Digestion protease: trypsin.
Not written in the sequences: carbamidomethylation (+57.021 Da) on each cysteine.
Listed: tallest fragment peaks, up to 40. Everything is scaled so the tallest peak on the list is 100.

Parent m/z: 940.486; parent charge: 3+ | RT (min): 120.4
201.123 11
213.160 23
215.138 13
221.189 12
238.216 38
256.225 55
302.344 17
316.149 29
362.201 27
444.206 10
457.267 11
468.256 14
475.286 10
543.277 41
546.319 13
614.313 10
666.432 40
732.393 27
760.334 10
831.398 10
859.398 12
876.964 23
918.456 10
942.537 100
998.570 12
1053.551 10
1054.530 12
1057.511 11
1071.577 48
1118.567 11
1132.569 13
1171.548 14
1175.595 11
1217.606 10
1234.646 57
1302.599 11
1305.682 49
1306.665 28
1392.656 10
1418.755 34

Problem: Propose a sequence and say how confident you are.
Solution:
1) SDLAGVAASDVANMVIAYEPIWAIGTGK, probability 99%

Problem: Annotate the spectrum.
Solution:
int(VI) 213.160
b3 316.149
y4 362.201
b5 444.206
int(PIWA) 468.256
y5 475.286
b6 543.277
y6 546.319
b7 614.313
y7 732.393
y9 942.537
b12 1057.511
y10 1071.577
b13 1171.548
y11-NH3 1217.606
y11 1234.646
b14 1302.599
y12 1305.682
y13 1418.755